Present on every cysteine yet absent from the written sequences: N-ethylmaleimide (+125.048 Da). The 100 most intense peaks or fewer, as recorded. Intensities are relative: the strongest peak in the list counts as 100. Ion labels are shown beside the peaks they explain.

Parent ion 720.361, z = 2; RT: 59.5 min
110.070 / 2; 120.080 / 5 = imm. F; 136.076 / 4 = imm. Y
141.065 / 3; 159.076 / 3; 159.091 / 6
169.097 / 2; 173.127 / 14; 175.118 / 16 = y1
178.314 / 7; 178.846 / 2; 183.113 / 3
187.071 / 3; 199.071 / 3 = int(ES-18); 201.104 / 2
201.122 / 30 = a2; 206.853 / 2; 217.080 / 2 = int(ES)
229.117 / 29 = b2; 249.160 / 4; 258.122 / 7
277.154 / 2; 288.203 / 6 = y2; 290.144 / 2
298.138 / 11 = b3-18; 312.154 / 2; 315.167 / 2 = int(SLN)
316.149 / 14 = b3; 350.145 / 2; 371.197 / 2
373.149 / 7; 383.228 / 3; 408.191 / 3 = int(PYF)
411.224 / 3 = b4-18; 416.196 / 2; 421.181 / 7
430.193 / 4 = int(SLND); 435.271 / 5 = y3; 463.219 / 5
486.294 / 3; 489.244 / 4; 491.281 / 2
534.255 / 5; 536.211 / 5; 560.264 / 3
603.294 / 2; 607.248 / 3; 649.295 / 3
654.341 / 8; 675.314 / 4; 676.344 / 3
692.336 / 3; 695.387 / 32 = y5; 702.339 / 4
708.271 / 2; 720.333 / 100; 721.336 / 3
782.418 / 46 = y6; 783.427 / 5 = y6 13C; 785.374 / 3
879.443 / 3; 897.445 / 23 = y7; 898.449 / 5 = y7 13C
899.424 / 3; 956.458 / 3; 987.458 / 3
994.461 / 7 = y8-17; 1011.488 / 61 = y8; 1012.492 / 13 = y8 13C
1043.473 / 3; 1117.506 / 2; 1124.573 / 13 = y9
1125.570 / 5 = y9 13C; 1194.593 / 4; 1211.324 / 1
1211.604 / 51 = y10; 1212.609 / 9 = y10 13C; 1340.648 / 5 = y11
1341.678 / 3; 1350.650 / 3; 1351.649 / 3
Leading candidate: VESLNDSPYFIR [99%]
Mods: none
Elemental formula: C65H98N16O21
Cleavages seen: 10 of 11
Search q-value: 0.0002
Precursor neutral mass: 1438.707 Da
Order taken from the database: P8-Y9

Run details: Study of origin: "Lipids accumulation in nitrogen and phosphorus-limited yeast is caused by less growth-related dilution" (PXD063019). Species in the dataset: Yarrowia lipolytica and Rhodotorula toruloides. Conditions of this sample: strain: IFO0880; material: cells; method: label-free data-dependent acquisition, Orbitrap Fusion Lumos. The sample was digested using trypsin. Acquired with HCD fragmentation.